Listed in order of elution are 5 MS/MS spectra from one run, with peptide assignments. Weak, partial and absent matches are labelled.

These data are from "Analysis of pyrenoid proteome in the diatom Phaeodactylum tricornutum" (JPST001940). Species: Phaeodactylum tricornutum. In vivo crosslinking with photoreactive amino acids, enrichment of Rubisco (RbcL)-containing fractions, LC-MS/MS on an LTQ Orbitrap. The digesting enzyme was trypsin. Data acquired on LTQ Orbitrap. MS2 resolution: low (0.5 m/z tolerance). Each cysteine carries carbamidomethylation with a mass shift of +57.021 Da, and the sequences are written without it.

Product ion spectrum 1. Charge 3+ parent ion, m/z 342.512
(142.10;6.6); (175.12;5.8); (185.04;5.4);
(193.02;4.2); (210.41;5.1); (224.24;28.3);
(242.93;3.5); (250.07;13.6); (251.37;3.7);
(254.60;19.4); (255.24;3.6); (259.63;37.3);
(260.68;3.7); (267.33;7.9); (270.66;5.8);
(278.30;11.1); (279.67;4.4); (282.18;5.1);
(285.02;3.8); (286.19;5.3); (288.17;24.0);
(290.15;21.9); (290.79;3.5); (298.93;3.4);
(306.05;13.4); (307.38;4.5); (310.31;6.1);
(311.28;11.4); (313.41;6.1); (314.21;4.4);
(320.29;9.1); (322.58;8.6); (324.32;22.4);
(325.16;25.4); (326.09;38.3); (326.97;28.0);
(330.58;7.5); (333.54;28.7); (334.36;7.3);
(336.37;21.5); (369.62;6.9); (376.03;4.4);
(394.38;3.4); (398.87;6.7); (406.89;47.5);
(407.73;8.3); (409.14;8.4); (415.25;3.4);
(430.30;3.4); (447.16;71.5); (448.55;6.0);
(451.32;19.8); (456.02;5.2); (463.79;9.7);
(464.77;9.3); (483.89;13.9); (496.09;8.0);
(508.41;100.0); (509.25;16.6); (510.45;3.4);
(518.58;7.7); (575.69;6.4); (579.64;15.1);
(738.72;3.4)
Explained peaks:
175.12 y1
451.32 y3
508.41 y4
254.60 y4^2
290.15 y5^2
326.09 y6^2
447.16 b4
224.24 b4^2
259.63 b5^2
288.17 y2 or b6^2
509.25 y4+i
What it could be:
- KSCAAGYIR (firm)
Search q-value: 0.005
Protein match: Multifunctional fusion protein (rbcS, Q9TK51)
Protein's organism: Phaeodactylum tricornutum
Neutral mass: 1024.514 Da

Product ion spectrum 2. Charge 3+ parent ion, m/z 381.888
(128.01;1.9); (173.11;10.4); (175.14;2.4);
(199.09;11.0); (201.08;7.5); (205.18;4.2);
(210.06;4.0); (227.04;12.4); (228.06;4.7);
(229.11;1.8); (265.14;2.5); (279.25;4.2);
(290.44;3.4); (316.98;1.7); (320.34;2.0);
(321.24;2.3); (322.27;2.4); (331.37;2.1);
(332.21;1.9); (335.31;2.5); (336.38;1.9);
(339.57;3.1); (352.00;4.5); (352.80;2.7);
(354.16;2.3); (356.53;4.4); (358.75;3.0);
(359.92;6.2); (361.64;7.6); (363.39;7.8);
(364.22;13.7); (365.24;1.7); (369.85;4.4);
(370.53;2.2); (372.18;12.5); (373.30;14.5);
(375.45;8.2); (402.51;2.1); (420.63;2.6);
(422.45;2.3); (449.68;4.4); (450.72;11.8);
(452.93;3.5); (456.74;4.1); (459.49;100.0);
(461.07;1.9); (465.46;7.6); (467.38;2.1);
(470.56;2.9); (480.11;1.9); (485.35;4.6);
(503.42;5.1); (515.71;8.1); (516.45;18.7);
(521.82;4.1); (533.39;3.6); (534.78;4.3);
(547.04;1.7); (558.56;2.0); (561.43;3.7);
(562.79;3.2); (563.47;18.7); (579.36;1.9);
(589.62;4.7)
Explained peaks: nothing assigned
What it could be: no peptide assigned
Neutral mass: 1142.642 Da

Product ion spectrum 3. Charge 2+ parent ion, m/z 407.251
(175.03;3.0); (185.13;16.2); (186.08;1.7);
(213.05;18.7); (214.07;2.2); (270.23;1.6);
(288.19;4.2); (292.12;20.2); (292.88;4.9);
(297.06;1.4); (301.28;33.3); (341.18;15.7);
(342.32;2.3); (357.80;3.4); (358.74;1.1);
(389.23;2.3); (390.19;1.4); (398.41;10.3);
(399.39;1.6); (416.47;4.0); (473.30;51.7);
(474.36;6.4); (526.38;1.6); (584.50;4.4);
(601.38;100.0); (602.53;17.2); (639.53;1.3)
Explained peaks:
175.03 y1
288.19 y2
416.47 y4
473.30 y5
601.38 y6
301.28 y6^2
357.80 y7^2
213.05 b2
341.18 b3
584.50 y6-NH3
185.13 a2
474.36 y5+i
602.53 y6+i
What it could be:
- VIQGGALR (firm)
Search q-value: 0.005
Protein match: Uncharacterized protein (PTTT1_LOCUS37588, A0A8J9X4X0)
Protein's organism: Phaeodactylum tricornutum
Neutral mass: 812.487 Da

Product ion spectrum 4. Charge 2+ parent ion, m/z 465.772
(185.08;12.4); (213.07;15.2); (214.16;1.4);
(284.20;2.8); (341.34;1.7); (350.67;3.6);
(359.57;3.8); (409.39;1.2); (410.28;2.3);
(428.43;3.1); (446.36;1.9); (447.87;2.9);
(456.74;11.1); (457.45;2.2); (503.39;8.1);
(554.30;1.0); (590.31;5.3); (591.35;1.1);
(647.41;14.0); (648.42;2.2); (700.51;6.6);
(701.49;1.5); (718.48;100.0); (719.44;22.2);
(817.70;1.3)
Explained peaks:
446.36 y4
503.39 y5
590.31 y6
647.41 y7
718.48 y8
213.07 b2
284.20 b3
700.51 y8-H2O
410.28 b5-H2O
185.08 a2
456.74 p-H2O^2
591.35 y6+i
648.42 y7+i
719.44 y8+i
What it could be:
- IVAGSGSALR (firm)
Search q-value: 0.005
Protein match: Clathrin heavy chain linker core motif domain-containing protein (PTTT1_LOCUS16091, A0A8J9S407)
Protein's organism: Phaeodactylum tricornutum
Neutral mass: 929.529 Da

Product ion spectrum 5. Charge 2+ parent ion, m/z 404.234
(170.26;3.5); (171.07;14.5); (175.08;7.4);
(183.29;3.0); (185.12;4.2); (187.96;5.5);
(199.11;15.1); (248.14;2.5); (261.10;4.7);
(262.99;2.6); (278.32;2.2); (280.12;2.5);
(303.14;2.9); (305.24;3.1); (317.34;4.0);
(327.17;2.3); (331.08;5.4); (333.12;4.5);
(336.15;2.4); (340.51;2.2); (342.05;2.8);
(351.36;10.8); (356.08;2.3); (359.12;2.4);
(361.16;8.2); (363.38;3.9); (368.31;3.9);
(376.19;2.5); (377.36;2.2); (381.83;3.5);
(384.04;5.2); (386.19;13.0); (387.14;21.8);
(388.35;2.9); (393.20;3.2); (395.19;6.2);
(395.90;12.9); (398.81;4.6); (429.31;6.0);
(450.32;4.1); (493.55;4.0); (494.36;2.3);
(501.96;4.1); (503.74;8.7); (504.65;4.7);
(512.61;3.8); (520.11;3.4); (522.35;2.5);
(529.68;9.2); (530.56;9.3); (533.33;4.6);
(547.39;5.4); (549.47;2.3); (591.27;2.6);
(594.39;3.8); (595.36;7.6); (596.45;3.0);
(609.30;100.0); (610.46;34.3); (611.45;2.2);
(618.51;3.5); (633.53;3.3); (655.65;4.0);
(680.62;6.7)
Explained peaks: nothing assigned
What it could be: no confident match
Neutral mass: 806.453 Da